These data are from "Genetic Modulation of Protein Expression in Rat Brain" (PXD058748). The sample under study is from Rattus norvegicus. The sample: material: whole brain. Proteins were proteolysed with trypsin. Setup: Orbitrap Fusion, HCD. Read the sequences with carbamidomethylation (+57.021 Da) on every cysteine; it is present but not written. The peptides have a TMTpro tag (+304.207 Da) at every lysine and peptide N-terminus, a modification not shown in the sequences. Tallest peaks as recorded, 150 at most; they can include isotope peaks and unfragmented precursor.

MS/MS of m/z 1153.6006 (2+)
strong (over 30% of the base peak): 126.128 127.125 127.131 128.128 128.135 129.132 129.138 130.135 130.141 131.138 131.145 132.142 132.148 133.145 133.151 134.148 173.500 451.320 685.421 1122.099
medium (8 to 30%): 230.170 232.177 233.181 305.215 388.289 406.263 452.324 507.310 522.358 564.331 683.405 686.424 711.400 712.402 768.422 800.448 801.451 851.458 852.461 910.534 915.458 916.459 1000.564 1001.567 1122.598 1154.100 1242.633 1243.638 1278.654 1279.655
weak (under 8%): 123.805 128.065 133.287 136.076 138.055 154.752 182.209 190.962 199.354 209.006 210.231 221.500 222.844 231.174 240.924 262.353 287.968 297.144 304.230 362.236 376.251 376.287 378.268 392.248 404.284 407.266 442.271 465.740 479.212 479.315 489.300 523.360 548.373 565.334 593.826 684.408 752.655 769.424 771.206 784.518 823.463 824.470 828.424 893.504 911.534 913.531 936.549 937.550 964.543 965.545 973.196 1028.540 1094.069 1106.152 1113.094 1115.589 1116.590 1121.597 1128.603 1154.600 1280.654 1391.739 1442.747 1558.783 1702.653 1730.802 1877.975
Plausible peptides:
- TTGFGM[+15.9949]IYDSLDYAK (99%)
Mods: oxidation on M6
Elemental formula: C92[13C]14H162N18[15N]4O32S
Monoisotopic mass: 2305.1797 Da
Share of listed intensity explained: 84%
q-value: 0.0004
Observed mass: 2305.187 Da
Annotation: 126.13 -> reporter, 127.13 -> reporter, 127.13 -> reporter, 128.13 -> reporter, 128.14 -> reporter, 129.13 -> reporter, 129.14 -> reporter, 130.14 -> reporter, 130.14 -> reporter, 131.14 -> reporter, 131.15 -> reporter, 132.14 -> reporter, 132.15 -> reporter, 133.15 -> reporter, 133.15 -> reporter, 134.15 -> reporter, 136.08 -> Y immonium, 305.22 -> intact tag, 378.27 -> a1, 406.26 -> b1, 407.27 -> b1 isotope, 451.32 -> y1, 452.32 -> y1 isotope, 479.21 -> internal-IYDS, 479.32 -> a2, 489.30 -> b2-H2O, 507.31 -> b2, 522.36 -> y2, 523.36 -> y2 isotope, 564.33 -> b3, 565.33 -> b3 isotope, 683.41 -> a4, 684.41 -> a4 isotope, 685.42 -> y3, 686.42 -> y3 isotope, 711.40 -> b4, 712.40 -> b4 isotope, 768.42 -> b5, 769.42 -> b5 isotope, 800.45 -> y4, 801.45 -> y4 isotope, 851.46 -> b6-CH4SO, 852.46 -> b6-CH4SO isotope, 913.53 -> y5, 915.46 -> b6, 916.46 -> b6 isotope, 964.54 -> b7-CH4SO, 965.55 -> b7-CH4SO isotope, 1000.56 -> y6, 1001.57 -> y6 isotope, 1028.54 -> b7, 1115.59 -> y7, 1116.59 -> y7 isotope, 1121.60 -> prec-CH4SO(2+), 1242.63 -> b9-CH4SO, 1243.64 -> b9-CH4SO isotope, 1278.65 -> y8, 1279.66 -> y8 isotope, 1280.65 -> y8 2nd isotope, 1391.74 -> y9, 1442.75 -> b11-CH4SO